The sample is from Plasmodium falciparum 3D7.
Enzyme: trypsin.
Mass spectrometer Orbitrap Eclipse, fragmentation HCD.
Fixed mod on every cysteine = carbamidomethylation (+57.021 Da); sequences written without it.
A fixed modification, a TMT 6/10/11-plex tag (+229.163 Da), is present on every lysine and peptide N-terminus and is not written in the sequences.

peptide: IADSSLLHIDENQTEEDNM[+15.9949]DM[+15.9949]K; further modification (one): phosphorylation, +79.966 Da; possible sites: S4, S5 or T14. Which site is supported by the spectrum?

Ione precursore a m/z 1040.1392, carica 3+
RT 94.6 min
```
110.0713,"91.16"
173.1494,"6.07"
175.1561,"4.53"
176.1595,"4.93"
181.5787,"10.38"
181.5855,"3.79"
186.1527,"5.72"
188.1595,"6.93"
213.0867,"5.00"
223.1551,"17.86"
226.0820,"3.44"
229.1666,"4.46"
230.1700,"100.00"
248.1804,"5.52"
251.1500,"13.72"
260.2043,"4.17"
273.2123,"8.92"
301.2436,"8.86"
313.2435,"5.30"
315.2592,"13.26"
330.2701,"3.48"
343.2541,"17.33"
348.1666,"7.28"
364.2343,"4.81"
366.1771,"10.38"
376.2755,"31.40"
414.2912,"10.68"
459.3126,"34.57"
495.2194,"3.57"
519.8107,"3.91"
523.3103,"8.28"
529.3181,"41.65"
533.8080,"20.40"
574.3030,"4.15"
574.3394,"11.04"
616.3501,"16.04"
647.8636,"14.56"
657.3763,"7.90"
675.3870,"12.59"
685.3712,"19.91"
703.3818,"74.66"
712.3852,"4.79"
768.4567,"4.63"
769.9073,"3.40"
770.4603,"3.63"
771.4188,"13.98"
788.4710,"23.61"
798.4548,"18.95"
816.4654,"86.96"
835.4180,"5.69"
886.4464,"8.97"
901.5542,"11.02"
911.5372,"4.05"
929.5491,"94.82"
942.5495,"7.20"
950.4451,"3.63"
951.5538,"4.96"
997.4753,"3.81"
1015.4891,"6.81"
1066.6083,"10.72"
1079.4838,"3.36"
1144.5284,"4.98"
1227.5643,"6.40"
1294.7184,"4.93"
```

Site = T14; peptide = IADSSLLHIDENQT[+79.9663]EEDNM[+15.9949]DM[+15.9949]K. The ions b8(2+) at 533.8080, b6 at 816.4654 and b7 at 929.5491 fit T14 and not S5. What is seen for b8(2+) at 533.8080, b6 at 816.4654 and b7 at 929.5491 fits T14 and does not fit S4.

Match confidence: 99%
Fragment annotation:
110.0713,immonium H
223.1551,internal-LH-28
230.1700,whole tag
251.1500,internal-LH
315.2592,a1
343.2541,b1
364.2343,internal-LLH
366.1771,internal-HID
376.2755,y1
414.2912,b2
459.3126,y2-64
495.2194,internal-HIDE
523.3103,y2
529.3181,b3
533.8080,b8(2+)
574.3394,y3-64
616.3501,b4
647.8636,b10(2+)
675.3870,a5
685.3712,b5-18
703.3818,b5
712.3852,b11(2+)
788.4710,a6
798.4548,b6-18
816.4654,b6
835.4180,y5-64
901.5542,a7
911.5372,b7-18
929.5491,b7
950.4451,y6-64
1066.6083,b8
1079.4838,y7-64
1294.7184,b10